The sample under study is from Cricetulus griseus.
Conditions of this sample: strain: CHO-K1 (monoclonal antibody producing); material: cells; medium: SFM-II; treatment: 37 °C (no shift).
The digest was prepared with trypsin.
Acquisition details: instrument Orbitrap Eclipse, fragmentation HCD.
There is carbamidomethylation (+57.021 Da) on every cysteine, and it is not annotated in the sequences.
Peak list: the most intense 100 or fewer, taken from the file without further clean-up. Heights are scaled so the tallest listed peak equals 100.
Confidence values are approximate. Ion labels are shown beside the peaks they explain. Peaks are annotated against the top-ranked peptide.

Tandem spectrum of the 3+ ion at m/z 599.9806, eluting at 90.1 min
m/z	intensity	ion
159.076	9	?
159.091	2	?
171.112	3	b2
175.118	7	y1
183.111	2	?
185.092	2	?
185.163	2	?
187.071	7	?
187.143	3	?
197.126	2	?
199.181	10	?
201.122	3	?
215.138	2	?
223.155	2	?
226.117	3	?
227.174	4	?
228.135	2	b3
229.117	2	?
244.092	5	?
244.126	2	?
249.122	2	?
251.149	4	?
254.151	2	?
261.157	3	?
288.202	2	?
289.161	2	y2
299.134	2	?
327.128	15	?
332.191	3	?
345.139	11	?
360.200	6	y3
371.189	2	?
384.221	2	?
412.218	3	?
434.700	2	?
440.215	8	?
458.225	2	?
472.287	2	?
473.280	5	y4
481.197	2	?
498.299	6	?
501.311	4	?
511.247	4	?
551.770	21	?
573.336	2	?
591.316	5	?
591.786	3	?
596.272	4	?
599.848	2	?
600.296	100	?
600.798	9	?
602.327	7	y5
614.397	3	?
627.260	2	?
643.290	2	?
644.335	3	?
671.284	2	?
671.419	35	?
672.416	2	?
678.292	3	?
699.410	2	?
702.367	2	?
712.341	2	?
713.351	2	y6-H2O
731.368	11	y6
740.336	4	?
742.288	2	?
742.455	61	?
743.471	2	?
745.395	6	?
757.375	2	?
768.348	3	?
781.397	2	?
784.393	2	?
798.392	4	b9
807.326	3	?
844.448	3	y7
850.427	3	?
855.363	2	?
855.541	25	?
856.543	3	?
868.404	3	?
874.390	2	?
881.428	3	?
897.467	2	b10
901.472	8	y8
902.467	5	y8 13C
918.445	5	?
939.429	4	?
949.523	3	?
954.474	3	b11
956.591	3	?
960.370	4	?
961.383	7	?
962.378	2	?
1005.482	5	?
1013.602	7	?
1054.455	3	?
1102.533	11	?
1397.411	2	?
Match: VAGALAEEGVGLEEIANR
Confidence: strong
Alternatives: none
Calculated monoisotopic mass: 1796.9268 Da | Intensity explained: 12% | Cleavages seen: 11 of 17 | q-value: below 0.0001 | Measured neutral mass: 1796.920 Da